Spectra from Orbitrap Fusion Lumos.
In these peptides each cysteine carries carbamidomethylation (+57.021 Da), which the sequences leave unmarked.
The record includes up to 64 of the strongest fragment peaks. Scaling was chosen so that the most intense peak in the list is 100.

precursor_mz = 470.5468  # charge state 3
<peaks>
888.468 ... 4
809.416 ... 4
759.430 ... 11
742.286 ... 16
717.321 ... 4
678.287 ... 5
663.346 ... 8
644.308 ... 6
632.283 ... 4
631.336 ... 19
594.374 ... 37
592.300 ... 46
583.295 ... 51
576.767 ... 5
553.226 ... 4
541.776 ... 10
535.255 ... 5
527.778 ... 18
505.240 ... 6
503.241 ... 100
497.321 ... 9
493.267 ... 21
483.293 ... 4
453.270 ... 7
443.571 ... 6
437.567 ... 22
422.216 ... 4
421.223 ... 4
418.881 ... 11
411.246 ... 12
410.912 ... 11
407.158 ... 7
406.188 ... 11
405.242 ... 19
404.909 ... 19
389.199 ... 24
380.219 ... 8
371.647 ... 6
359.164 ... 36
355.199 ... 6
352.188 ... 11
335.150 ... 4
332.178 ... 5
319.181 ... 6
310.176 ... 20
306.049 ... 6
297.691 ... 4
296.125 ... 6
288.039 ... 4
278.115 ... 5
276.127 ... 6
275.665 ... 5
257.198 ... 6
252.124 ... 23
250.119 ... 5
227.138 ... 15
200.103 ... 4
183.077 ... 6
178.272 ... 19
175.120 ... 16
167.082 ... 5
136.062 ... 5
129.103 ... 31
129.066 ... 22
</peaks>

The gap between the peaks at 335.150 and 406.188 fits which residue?
The observed gap, 71.038, agrees with the residue mass of alanine (A), 71.037.

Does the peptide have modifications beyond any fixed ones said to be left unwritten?
Yes. Present: phosphorylation on S4.

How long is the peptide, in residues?
12 amino acid residues.

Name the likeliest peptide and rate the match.
GAES[Phospho]PEKKPACR
Est. probability: 0.99

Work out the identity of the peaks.
129.066: b(2); 175.120: y(1); 252.124: y(4)(2+); 335.150: y(2); 355.199: int PEK; 380.219: y(6)(2+); 406.188: y(3); 483.293: int PEKK; 493.267: y(8)(2+); 503.241: y(4); 527.778: y(9)-H3PO4(2+); 553.226: b(6)-H3PO4; 576.767: y(9)(2+); 592.300: y(10)-H3PO4(2+); 631.336: y(5); 632.283: y(10)-H2O(2+); 759.430: y(6); 809.416: b(8)-H3PO4; 888.468: y(7)

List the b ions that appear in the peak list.
b2.

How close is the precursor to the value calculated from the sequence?
Calculation gives m/z 470.5463, hence an error of +1.1 ppm.